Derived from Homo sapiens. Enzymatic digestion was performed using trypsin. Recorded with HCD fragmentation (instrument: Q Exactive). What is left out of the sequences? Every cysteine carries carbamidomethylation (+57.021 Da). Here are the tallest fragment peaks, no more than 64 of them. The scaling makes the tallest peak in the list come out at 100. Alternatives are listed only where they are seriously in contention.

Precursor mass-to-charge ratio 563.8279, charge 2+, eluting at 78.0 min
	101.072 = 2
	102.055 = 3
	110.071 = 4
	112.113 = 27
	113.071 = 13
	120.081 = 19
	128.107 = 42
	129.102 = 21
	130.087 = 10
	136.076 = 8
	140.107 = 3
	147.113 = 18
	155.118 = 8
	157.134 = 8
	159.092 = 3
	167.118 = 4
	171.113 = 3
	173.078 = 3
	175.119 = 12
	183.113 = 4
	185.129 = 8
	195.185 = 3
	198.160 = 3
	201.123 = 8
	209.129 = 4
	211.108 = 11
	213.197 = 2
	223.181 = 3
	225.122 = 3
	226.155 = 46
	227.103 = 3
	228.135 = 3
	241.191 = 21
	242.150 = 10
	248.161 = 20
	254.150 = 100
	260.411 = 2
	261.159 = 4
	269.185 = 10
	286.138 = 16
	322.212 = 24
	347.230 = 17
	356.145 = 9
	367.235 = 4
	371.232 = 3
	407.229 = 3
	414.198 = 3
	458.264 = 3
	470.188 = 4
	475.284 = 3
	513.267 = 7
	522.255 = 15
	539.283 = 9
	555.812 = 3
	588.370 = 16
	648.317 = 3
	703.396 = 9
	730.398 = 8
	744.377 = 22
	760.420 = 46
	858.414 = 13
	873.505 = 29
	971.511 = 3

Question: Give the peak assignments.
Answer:
y1	147.11
y2	248.16
y3	347.23
y4	475.28
y5	588.37
y6	703.40
y7	760.42
y8	873.51
b1	140.11
b2	254.15
b3	367.24
b5	539.28
y1-H2O	129.10
y1-NH3	130.09
y4-NH3	458.26
b4-NH3	407.23
b5-NH3	522.26
a1	112.11
a2	226.16
internal-IG	171.11
internal-VT-H2O	183.11
internal-VT	201.12
internal-NI	228.14
internal-LQ	242.15
internal-IGD	286.14
internal-GDLQ	414.20
Imm-Q	101.07

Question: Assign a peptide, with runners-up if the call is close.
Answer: (+26)-LNIGDLQVTK (0.90)

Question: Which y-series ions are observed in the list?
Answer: y1, y2, y3, y4, y5, y6, y7 and y8.